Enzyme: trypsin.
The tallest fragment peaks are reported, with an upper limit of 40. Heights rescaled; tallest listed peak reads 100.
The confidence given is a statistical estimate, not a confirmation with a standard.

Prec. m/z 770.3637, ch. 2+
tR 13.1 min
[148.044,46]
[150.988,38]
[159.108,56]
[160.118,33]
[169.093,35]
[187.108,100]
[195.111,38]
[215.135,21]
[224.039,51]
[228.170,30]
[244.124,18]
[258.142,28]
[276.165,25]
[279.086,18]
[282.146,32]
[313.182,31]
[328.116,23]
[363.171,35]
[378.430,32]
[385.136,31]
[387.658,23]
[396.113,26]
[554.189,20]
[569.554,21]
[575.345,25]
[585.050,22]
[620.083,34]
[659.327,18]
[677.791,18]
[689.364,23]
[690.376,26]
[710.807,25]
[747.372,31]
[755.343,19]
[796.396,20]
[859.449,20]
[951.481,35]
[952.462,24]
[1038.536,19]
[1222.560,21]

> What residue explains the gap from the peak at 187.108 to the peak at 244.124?
Peak-to-peak difference 57.016; matches glycine (G), residue mass 57.021.

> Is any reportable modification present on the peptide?
No, there is none to report.

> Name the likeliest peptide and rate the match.
SVGGSGGSGFGDSLVTR (0.99)

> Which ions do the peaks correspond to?
159.108 a2
169.093 b2-H2O
187.108 b2
244.124 b3
276.165 y2
575.345 y5
690.376 y6
747.372 y7
951.481 y9
1038.536 y10
1222.560 y13-NH3

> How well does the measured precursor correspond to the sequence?
The error is -12.8 ppm, given a calculated m/z of 770.3735.